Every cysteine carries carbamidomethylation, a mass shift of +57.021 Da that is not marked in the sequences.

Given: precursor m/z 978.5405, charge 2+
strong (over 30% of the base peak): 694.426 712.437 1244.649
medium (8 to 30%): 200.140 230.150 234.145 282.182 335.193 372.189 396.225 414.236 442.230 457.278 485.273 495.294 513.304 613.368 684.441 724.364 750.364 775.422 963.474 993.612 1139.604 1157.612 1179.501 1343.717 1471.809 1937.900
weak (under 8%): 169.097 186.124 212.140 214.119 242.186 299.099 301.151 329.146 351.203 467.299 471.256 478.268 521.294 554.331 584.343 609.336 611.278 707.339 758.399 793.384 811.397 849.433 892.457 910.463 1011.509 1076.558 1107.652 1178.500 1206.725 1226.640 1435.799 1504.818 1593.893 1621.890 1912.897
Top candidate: AKGDLKVPAINVNDSVTKS
Est. probability: 0.99
Modifications: none
Calculated mass: 1955.0688 Da
Mass error: -1.2 ppm
Matched intensity: 75%
Bonds covered: 12 of 18
Protein's organism: Caenorhabditis elegans
Neutral mass: 1955.066 Da
Order not shown by the fragments: A1-K2, G3-D4, P8-A9, N13-D14, S15-V16, K18-S19
Labelled peaks:
169.097 internal PA
186.124 internal KG
200.140 b2
212.140 internal TK-H2O
214.119 internal NV
230.150 internal TK
234.145 y2
242.186 internal LK
282.182 internal PAI
301.151 internal KGD
329.146 internal VND
335.193 y3
372.189 b4
396.225 internal PAIN
414.236 internal KGDL
457.278 a5
485.273 b5
495.294 internal PAINV
521.294 y5
554.331 b11^2
609.336 internal PAINVN
613.368 b6
684.441 a7
694.426 b7-H2O
712.437 b7
750.364 y7
849.433 y8
963.474 y9
993.612 b10
1076.558 y10
1107.652 b11
1206.725 b12
1226.640 y12-H2O
1244.649 y12
1343.717 y13
1435.799 b14
1471.809 y14
1504.818 b15-H2O
1593.893 a16
1621.890 b16

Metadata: The sample was taken from Caenorhabditis elegans. Sample conditions: strain: syp-4::ha(ie29); gfp::cosa-1(meIs8); genotype: HA-tagged SYP-4, GFP-tagged COSA-1; material: meiotic nuclei from germline; time: young adult (48 hours after L1); medium: peptone-enriched nematode growth medium with E. coli OP50; treatment: bait: anti-HA antibody (SYP-4::HA); extract: anti-HA immunoprecipitation, in-gel digestion. Enzyme used for proteolysis: chymotrypsin.